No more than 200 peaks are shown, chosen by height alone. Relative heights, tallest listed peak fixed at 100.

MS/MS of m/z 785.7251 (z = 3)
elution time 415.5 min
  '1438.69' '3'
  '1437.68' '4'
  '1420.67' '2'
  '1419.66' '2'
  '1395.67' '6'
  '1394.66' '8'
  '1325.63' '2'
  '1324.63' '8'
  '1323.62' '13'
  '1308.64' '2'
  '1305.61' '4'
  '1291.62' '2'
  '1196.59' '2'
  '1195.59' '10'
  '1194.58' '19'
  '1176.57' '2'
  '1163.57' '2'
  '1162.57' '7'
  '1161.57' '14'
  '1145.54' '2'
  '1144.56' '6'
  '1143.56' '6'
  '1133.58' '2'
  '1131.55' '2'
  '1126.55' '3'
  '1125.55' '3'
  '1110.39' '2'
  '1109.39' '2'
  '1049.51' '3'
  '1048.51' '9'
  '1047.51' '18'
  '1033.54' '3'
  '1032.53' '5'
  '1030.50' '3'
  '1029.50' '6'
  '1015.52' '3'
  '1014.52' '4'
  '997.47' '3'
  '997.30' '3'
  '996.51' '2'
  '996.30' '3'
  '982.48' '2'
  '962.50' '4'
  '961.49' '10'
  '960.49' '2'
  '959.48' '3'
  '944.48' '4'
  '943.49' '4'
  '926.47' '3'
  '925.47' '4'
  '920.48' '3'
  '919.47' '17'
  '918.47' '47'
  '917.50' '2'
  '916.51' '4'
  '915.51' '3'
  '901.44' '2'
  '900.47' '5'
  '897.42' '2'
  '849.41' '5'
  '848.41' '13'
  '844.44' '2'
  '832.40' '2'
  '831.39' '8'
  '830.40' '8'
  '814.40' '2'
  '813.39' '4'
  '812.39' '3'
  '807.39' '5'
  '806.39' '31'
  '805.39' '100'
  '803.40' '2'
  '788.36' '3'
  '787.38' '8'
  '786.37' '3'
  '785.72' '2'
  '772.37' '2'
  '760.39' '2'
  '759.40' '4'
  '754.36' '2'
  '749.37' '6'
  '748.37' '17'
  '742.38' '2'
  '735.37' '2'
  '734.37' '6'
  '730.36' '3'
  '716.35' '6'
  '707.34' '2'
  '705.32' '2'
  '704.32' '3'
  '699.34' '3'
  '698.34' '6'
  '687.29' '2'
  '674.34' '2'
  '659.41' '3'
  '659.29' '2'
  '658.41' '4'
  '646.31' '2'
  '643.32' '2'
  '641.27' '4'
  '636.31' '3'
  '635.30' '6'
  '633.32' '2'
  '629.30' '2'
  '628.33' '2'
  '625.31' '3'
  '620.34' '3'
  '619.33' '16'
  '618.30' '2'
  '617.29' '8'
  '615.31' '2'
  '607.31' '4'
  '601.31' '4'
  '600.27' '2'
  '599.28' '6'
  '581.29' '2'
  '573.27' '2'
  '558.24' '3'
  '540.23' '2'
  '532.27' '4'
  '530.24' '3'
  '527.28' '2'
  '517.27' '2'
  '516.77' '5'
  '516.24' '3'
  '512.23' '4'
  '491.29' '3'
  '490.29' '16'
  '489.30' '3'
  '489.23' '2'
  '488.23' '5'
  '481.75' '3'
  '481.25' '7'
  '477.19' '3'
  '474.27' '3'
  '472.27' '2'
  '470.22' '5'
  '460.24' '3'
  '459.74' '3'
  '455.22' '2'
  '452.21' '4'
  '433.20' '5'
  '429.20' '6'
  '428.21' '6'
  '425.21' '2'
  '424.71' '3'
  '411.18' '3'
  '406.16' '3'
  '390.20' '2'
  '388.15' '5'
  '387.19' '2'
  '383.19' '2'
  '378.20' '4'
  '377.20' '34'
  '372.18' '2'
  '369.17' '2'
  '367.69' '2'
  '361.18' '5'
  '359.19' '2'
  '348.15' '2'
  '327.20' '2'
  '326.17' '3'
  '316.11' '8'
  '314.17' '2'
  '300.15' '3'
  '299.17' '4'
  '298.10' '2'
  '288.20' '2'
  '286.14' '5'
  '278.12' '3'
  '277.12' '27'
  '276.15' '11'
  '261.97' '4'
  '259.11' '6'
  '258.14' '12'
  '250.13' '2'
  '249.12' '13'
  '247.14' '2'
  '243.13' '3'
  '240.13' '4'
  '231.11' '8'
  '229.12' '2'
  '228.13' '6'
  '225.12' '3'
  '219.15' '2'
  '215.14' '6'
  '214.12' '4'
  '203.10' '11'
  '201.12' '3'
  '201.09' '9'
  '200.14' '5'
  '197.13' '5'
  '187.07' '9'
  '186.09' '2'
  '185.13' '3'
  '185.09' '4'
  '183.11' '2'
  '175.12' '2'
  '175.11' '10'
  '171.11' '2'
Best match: TTN[+0.9840]GLFVNLAEFELGEELTEK
Estimated probability: 0.95
Formula: C105H163N23O38; Theoretical neutral mass: 2354.1529 Da; Intensity explained: 77%; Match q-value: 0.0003; From protein: Uncharacterized protein (TRIADDRAFT_59086, B3S4H4); Location: 56-76
Explained peaks: [(171.11, "internal GL"), (175.11, "a2+"), (185.09, "b2-H2O+"), (185.13, "internal LA"), (187.07, "internal GE"), (197.13, "internal LT-H2O"), (200.14, "internal NL-CO"), (201.09, "internal AE"), (203.10, "b2+"), (214.12, "internal VN"), (215.14, "internal LT"), (219.15, "internal FV-CO"), (225.12, "internal EL-H2O"), (228.13, "internal NL"), (243.13, "internal EL"), (247.14, "internal FV"), (249.12, "internal EF-CO"), (250.13, "internal EF-CO 13C"), (258.14, "y2-H2O+"), (276.15, "y2+"), (277.12, "internal EF"), (278.12, "internal EF 13C"), (286.14, "internal N[+0.9840]GL"), (298.10, "internal GEE-H2O"), (299.17, "internal NLA"), (300.15, "internal ELG"), (314.17, "internal LAE"), (316.11, "internal GEE"), (327.20, "internal VNL"), (348.15, "internal AEF"), (359.19, "y3-H2O+"), (361.18, "internal FVN"), (372.18, "internal EEL"), (377.20, "y3+"), (378.20, "y3+ 13C"), (388.15, "internal EFE-H2O"), (390.20, "internal FEL"), (406.16, "internal EFE"), (428.21, "internal NLAE"), (429.20, "internal ELGE"), (433.20, "internal N[+0.9840]GLF"), (459.74, "y8++"), (460.24, "a5+"), (470.22, "b5-H2O+"), (474.27, "internal LFVN"), (477.19, "internal AEFE"), (488.23, "b5+"), (489.23, "b5+ 13C"), (490.29, "y4+"), (491.29, "y4+ 13C"), (601.31, "y5-H2O+"), (607.31, "a6+"), (617.29, "b6-H2O+"), (618.30, "b6-H2O+ 13C"), (619.33, "y5+"), (635.30, "b6+"), (636.31, "b6+ 13C"), (716.35, "b7-H2O+"), (730.36, "y6-H2O+"), (734.37, "b7+"), (735.37, "b7+ 13C"), (748.37, "y6+"), (749.37, "y6+ 13C"), (785.72, "p+++"), (787.38, "y7-H2O+"), (788.36, "y7-NH3+"), (805.39, "y7+"), (806.39, "y7+ 13C"), (807.39, "y7+ 13C2"), (830.40, "b8-H2O+"), (831.39, "b8-NH3+"), (832.40, "b8-NH3+ 13C"), (848.41, "b8+"), (849.41, "b8+ 13C"), (900.47, "y8-H2O+"), (901.44, "y8-NH3+"), (918.47, "y8+"), (919.47, "y8+ 13C"), (920.48, "y8+ 13C2"), (944.48, "b9-NH3+"), (961.49, "b9+"), (962.50, "b9+ 13C"), (1014.52, "b10-H2O+"), (1015.52, "b10-H2O+ 13C"), (1029.50, "y9-H2O+"), (1030.50, "y9-H2O+ 13C"), (1032.53, "b10+"), (1033.54, "b10+ 13C"), (1047.51, "y9+"), (1048.51, "y9+ 13C"), (1049.51, "y9+ 13C2"), (1133.58, "a11+"), (1143.56, "b11-H2O+"), (1144.56, "b11-H2O+ 13C"), (1161.57, "b11+"), (1162.57, "b11+ 13C"), (1163.57, "b11+ 13C2"), (1176.57, "y10-H2O+"), (1194.58, "y10+"), (1195.59, "y10+ 13C"), (1196.59, "y10+ 13C2"), (1291.62, "b12-NH3+"), (1305.61, "y11-H2O+"), (1308.64, "b12+"), (1323.62, "y11+"), (1324.63, "y11+ 13C"), (1325.63, "y11+ 13C2"), (1394.66, "y12+"), (1395.67, "y12+ 13C"), (1419.66, "b13-H2O+"), (1420.67, "b13-H2O+ 13C"), (1437.68, "b13+"), (1438.69, "b13+ 13C")]

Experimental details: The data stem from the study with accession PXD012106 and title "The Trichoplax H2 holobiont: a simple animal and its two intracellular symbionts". The biological material was derived from Trichoplax sp. H2. Sample conditions: material: whole animals. enzyme=trypsin. Run on Q Exactive, fragmented with HCD.